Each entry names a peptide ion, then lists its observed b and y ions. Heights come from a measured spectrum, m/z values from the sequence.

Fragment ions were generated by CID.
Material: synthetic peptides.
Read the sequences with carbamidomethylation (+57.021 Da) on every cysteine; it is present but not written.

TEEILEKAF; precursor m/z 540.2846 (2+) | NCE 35
166.09 56 y1
231.10 66 b2
237.12 35 y2
360.14 43 b3
365.22 42 y3
422.23 7 b7^2+
457.75 25 b8^2+
473.22 31 b4
494.26 44 y4
586.31 10 b5
607.34 68 y5
715.35 28 b6
720.43 21 y6
843.45 53 b7
849.47 90 y7
914.48 100 b8

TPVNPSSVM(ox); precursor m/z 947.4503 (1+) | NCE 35
265.12 1 y2
298.18 1 b3
352.15 2 y3
412.22 9 b4
439.19 3 y4
509.27 2 b5
536.24 94 y5
596.30 11 b6
650.28 43 y6
683.34 13 b7
749.35 4 y7
782.40 100 b8
846.40 4 y8

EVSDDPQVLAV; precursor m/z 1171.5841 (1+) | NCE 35
401.28 1 y4
529.33 1 y5
546.20 1 b5
626.39 17 y6
643.26 1 b6
741.41 2 y7
771.32 7 b7
856.44 1 y8
870.38 63 b8
943.47 5 y9
983.47 98 b9
1042.54 1 y10
1054.51 100 b10

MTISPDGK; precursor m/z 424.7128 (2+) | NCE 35
147.11 1 y1
204.13 10 y2
208.61 1 y4^2+
233.10 40 b2
308.67 2 y6^2+
319.16 1 y3
346.18 3 b3
359.19 2 y7^2+
433.21 2 b4
503.25 33 y5
616.33 100 y6
645.29 10 b6
702.31 1 b7
717.38 30 y7

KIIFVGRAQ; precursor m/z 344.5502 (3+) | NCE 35
147.08 5 y1
178.14 1 b3^2+
216.12 9 y4^2+
218.11 1 y2
242.19 3 b2
251.67 2 b4^2+
265.66 20 y5^2+
301.21 25 b5^2+
329.72 8 b6^2+
339.19 2 y6^2+
355.27 6 b3
374.21 2 y3
395.73 1 y7^2+
407.77 4 b7^2+
431.24 100 y4
443.29 5 b8^2+
452.27 2 y8^2+
502.34 67 b4
530.30 7 y5
601.41 4 b5
658.43 1 b6
677.37 1 y6

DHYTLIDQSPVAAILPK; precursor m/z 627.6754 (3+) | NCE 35
244.17 14 y2
253.09 3 b2
259.11 1 b4^2+
271.19 1 y5^2+
306.71 1 y6^2+
356.24 1 y7^2+
357.25 13 y3
372.19 2 b6^2+
404.77 69 y8^2+
416.16 2 b3
429.70 5 b7^2+
448.28 11 y9^2+
470.33 5 y4
493.73 11 b8^2+
512.31 5 y10^2+
517.20 2 b4
541.37 10 y5
569.83 12 y11^2+
585.77 2 b10^2+
612.41 26 y6
630.29 1 b5
635.31 1 b11^2+
670.83 4 b12^2+
682.91 1 y13^2+
706.35 12 b13^2+
711.48 8 y7
733.43 1 y14^2+
743.37 28 b6
762.89 27 b14^2+
808.53 100 y8
814.97 1 y15^2+
819.43 30 b15^2+
858.40 9 b7
867.96 1 b16^2+
883.50 1 y16^2+
895.56 16 y9
986.46 11 b8
1023.62 1 y10
1073.49 26 b9
1138.65 1 y11
1170.54 1 b10
1269.61 1 b11
1340.65 1 b12
1364.81 1 y13
1411.69 1 b13

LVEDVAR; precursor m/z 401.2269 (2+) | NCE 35
175.12 1 y1
213.16 35 b2
246.16 3 y2
295.15 1 y5^2+
342.20 4 b3
344.68 1 y6^2+
345.22 2 y3
457.23 1 b4
460.25 8 y4
556.30 1 b5
589.29 100 y5
627.33 1 b6
688.36 3 y6

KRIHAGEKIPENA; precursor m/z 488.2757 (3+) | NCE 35
204.10 9 y2
268.18 16 b4^2+
285.20 1 b2
303.70 11 b5^2+
332.21 5 b6^2+
333.14 3 y3
336.19 1 y6^2+
398.29 3 b3
400.71 4 y7^2+
429.22 12 y8^2+
430.19 29 y4
460.77 17 b8^2+
464.74 44 y9^2+
517.32 13 b9^2+
535.35 22 b4
543.28 9 y5
565.84 12 b10^2+
589.81 5 y11^2+
606.38 2 b5
630.36 100 b11^2+
663.40 1 b6
667.86 11 y12^2+
671.37 4 y6
687.39 20 b12^2+
792.45 1 b7
800.41 2 y7
857.44 11 y8
920.54 1 b8
928.47 4 y9
1033.63 2 b9